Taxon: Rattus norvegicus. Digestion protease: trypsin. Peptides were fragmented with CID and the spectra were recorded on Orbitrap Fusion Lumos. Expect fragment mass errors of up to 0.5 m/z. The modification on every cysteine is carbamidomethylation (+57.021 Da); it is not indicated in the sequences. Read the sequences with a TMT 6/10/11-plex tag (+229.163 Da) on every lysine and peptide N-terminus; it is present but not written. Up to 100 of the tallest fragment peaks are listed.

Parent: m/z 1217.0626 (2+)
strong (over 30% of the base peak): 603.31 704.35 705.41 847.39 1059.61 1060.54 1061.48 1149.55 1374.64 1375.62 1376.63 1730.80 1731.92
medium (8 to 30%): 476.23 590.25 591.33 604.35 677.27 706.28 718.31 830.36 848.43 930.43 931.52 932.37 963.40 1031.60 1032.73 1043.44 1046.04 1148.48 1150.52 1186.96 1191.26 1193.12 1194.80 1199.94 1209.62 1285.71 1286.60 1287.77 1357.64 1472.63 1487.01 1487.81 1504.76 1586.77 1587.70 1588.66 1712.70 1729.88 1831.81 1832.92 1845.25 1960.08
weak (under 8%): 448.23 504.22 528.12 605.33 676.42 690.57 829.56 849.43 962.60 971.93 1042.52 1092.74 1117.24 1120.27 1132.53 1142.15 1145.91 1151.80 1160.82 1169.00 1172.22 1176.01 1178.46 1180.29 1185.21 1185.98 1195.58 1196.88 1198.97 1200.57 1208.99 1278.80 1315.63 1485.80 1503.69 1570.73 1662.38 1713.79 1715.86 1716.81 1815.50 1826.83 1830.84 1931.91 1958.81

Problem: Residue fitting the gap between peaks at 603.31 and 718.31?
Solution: Observed difference: 115.00. Matching residue: aspartate (D). Residue mass: 115.03.

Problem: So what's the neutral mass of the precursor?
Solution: It is 2432.111 Da, since (m/z − 1.00728) × 2 gives that value.

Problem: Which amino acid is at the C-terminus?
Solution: R = arginine.

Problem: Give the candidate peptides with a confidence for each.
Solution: VFNNPEEPEGEDEDVSLER
Confidence: 99%
Also possible: nothing close

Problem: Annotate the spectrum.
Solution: 504.22 -> y4, 603.31 -> y5, 718.31 -> y6, 847.39 -> y7, 962.60 -> y8, 1148.48 -> y10, 1374.64 -> y12, 1503.69 -> y13, 1729.88 -> y15, 476.23 -> b2, 590.25 -> b3, 704.35 -> b4, 930.43 -> b6, 1059.61 -> b7, 1285.71 -> b9, 1586.77 -> b12, 1715.86 -> b13, 1830.84 -> b14, 830.36 -> y7-NH3, 1357.64 -> y12-NH3, 1712.70 -> y15-NH3, 1042.52 -> b7-NH3, 448.23 -> a2, 676.42 -> a4, 1031.60 -> a7, 931.52 -> b6 iso1, 1060.54 -> b7 iso1, 1713.79 -> y15-NH3 iso1, 1716.81 -> b13 iso1